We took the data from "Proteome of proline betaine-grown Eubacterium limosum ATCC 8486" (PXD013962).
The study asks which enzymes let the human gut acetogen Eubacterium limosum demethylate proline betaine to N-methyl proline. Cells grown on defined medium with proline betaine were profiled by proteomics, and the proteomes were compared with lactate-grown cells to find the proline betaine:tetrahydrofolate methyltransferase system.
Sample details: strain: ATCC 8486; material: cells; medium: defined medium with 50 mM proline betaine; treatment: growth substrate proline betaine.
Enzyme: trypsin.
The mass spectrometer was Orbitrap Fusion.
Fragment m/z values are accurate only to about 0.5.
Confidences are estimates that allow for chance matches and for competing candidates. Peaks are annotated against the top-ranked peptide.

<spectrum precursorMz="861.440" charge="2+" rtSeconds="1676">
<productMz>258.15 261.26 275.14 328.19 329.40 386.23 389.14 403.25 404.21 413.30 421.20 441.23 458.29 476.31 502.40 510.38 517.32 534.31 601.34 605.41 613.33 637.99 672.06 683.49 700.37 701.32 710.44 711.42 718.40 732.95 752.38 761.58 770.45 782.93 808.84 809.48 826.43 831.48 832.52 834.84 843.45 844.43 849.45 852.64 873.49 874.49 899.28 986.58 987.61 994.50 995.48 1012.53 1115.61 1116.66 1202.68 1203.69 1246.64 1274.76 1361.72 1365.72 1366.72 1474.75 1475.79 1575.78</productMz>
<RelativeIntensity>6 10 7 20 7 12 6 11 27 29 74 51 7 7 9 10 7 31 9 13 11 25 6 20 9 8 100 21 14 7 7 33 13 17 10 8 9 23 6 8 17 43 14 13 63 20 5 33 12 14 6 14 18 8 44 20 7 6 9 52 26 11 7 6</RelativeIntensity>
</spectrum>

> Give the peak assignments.
* 258.15 = b3
* 458.29 = y4-H2O
* 476.31 = y4
* 502.40 = b5-H2O
* 613.33 = y5
* 683.49 = y11++
* 710.44 = y6
* 711.42 = y6 isotope
* 718.40 = b7-H2O
* 732.95 = y12++
* 752.38 = y13-H2O++
* 761.58 = y13++
* 831.48 = b8-H2O
* 832.52 = b8-H2O isotope
* 849.45 = b8
* 852.64 = prec-H2O++
* 873.49 = y7
* 874.49 = y7 isotope
* 986.58 = y8
* 987.61 = y8 isotope
* 994.50 = b9-H2O
* 995.48 = b9-H2O isotope
* 1012.53 = b9
* 1115.61 = y9
* 1116.66 = y9 isotope
* 1202.68 = y10
* 1203.69 = y10 isotope
* 1246.64 = b11
* 1361.72 = b12
* 1365.72 = y11
* 1366.72 = y11 isotope
* 1474.75 = b13
* 1475.79 = b13 isotope
* 1575.78 = b14

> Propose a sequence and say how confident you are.
SLGVYSEIYPHDITK - very high

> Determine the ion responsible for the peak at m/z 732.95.
mz=732.95; ion=y12++; description=the last 12 residues (VYSEIYPHDITK), charge 2+

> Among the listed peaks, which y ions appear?
y4, y5, y6, y7, y8, y9, y10, y11, y12 and y13.